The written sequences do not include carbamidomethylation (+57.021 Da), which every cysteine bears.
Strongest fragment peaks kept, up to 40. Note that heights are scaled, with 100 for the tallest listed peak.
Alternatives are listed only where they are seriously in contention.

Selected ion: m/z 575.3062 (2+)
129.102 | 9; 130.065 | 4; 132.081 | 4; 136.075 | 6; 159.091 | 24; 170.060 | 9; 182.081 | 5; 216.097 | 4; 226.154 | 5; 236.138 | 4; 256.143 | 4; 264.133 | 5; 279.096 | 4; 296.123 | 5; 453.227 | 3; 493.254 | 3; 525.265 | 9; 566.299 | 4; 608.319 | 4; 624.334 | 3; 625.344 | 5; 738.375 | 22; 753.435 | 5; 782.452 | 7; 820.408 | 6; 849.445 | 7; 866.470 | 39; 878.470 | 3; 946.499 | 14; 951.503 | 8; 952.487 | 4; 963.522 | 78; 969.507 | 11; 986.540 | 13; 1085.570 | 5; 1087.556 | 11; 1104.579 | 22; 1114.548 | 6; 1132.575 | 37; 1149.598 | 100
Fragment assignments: 136.075 = immonium Y, 159.091 = immonium W, 182.081 = y1, 216.097 = internal TN, 226.154 = internal PK, 256.143 = a2, 279.096 = y2-17, 296.123 = y2, 525.265 = y4, 566.299 = p-18^2, 608.319 = b5-17, 624.334 = y5, 625.344 = b5, 738.375 = y6, 753.435 = b6, 849.445 = y7-17, 866.470 = y7, 946.499 = y8-17, 951.503 = b8-17, 963.522 = y8, 1149.598 = p
Interpretation: WPKNVKTNY [near certain, 99%]
Formula: C54H80N14O14
Monoisotopic mass: 1148.5978 Da
Error: +0.0 ppm
Explained intensity: 68%
Bond coverage: 8 of 8
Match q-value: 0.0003
Source protein: Parafibromin (CDC73, Q6P1J9)
Position in protein: 32-40

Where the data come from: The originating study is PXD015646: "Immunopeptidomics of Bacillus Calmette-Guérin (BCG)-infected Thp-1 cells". The peptides went into the measurement without being digested by a protease. Source instrument: Orbitrap Fusion Lumos.